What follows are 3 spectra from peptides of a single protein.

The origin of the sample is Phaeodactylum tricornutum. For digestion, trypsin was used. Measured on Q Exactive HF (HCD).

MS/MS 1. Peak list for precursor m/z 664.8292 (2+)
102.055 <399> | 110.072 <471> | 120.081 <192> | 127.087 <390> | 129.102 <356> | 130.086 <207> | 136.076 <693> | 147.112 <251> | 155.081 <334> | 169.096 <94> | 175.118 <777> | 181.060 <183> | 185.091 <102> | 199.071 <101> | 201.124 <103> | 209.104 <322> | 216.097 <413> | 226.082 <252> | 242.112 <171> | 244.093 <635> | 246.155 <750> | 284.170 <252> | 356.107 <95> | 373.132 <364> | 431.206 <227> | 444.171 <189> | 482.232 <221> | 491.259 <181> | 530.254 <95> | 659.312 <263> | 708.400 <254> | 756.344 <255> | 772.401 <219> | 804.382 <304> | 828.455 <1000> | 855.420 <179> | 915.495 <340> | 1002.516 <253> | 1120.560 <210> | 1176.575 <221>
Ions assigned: {"147.112": "y1 +K", "284.170": "y2 +H", "431.206": "y3 +M(ox)", "659.312": "y5 +LD", "772.401": "y6 +L", "244.093": "b2 +NE", "373.132": "b3 +E", "444.171": "b4 +A", "129.102": "y1-H2O", "130.086": "y1-NH3", "482.232": "y4-CH4SO", "708.400": "y6-CH4SO", "226.082": "b2-H2O", "356.107": "b3-NH3", "216.097": "a2", "102.055": "imm(E)", "110.072": "imm(H)"}
Putative peptide: NEEALLLDM(ox)HK - very high

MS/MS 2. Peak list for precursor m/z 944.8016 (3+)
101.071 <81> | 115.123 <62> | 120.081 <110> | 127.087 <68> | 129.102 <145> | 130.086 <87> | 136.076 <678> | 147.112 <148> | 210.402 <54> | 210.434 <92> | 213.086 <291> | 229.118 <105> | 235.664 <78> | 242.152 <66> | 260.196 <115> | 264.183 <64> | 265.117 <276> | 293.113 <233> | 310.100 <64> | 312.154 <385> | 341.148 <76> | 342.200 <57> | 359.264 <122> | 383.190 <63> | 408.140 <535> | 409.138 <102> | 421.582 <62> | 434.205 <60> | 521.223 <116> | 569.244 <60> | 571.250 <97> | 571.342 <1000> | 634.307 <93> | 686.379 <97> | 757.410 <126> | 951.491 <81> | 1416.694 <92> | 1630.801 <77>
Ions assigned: {"147.112": "y1 +K", "260.196": "y2 +I", "359.264": "y3 +V", "571.342": "y5 +PD", "686.379": "y6 +D", "757.410": "y7 +A", "1630.801": "y15", "293.113": "b2 +YE", "408.140": "b3 +D", "521.223": "b4 +L", "634.307": "b5 +L", "1416.694": "b12", "129.102": "y1-H2O", "130.086": "y1-NH3", "265.117": "a2", "213.086": "PD internal", "229.118": "DL internal", "242.152": "QL internal", "312.154": "PDV internal", "342.200": "DLL internal", "101.071": "imm(Q)", "136.076": "imm(Y)"}
Putative peptide: YEDLLISDRPDVSEAMQLADPDVIK - very high

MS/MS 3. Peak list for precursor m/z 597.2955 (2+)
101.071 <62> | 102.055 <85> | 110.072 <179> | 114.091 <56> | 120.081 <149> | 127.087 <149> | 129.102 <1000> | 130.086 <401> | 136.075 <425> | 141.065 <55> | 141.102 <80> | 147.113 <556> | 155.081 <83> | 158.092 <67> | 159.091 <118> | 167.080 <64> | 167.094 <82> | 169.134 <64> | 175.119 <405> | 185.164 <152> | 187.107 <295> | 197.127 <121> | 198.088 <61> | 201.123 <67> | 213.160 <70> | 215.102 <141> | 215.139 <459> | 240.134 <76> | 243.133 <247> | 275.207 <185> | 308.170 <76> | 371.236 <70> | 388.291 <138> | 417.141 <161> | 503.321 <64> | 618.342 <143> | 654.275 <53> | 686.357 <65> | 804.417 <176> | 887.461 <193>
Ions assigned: {"147.113": "y1 +K", "275.207": "y2 +K", "388.291": "y3 +I", "503.321": "y4 +D", "618.342": "y5 +D", "804.417": "y6 +W", "243.133": "b2 +LE", "129.102": "y1-H2O", "130.086": "y1-NH3", "887.461": "y7-CH4SO", "215.139": "a2", "417.141": "WDD internal", "102.055": "imm(E)", "159.091": "imm(W)"}
Putative peptide: LEM(ox)WDDIKK - very high

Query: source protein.
Cytochrome b-c1 complex subunit 7 (PHATRDRAFT_46133, B7G063).

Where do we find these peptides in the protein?
YEDLLISDRPDVSEAMQLADPDVIK (33-57), LEMWDDIKK (90-98), NEEALLLDMHK (103-113).

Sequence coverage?
covered=45; length=114 residues; coverage=39%